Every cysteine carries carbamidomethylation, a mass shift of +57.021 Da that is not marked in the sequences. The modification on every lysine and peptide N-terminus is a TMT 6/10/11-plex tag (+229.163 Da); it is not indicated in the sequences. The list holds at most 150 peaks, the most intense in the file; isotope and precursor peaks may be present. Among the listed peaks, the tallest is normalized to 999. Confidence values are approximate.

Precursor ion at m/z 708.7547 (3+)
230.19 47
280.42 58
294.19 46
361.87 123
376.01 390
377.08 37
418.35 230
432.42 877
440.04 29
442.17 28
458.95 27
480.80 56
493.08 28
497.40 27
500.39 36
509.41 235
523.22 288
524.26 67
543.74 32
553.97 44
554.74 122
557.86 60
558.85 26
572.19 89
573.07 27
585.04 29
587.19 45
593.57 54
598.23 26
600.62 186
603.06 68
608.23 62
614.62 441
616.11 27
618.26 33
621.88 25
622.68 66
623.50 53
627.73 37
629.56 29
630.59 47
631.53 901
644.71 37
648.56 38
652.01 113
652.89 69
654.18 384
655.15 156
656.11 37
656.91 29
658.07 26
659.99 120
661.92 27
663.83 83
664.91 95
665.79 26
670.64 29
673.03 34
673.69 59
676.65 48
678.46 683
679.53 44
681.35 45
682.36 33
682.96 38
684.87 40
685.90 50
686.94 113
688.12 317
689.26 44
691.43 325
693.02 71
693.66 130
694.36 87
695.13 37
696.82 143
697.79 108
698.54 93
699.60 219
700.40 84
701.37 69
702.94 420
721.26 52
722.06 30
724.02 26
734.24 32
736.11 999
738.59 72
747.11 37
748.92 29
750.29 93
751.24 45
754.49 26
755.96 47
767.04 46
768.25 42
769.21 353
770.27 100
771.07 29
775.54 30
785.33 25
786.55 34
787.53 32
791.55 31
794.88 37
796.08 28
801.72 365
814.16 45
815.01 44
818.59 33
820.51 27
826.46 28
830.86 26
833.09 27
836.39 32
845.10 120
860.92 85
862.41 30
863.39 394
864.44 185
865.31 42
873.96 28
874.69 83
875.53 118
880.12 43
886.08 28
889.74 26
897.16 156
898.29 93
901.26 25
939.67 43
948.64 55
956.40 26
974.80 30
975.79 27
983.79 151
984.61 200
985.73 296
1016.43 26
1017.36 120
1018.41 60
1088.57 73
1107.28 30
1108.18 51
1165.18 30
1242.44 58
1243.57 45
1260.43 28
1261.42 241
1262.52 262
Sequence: KYLPGPLQDMFK
Match probability: 99%
Share of listed intensity explained: 54%
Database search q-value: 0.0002
Termini: one end was not made by the enzyme
Residues the ladder does not order: P4-G5, P6-L7
Assigned peaks: 376.01 y1, 523.22 y2, 654.18 y3, 769.21 y4, 897.16 y5, 554.74 y7^2, 1261.42 y9, 631.53 y9^2, 688.12 y10^2, 587.19 b1, 750.29 b2, 863.39 b3, 432.42 b3^2, 1017.36 b5, 509.41 b5^2, 614.62 b7^2, 678.46 b8^2, 736.11 b9^2, 801.72 b10^2, 874.69 b11^2, 702.94 p-H2O^3, 377.08 y1 iso1, 524.26 y2 iso1, 655.15 y3 iso1, 770.27 y4 iso1, 864.44 b3 iso1, 898.29 y5 iso1, 1018.41 b5 iso1

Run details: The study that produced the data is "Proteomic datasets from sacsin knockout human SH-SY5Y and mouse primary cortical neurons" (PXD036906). The analysed material came from Mus musculus. The peptides result from digestion with trypsin. Frag. method: CID. Fragment masses are of low resolution, good to about 0.5 m/z.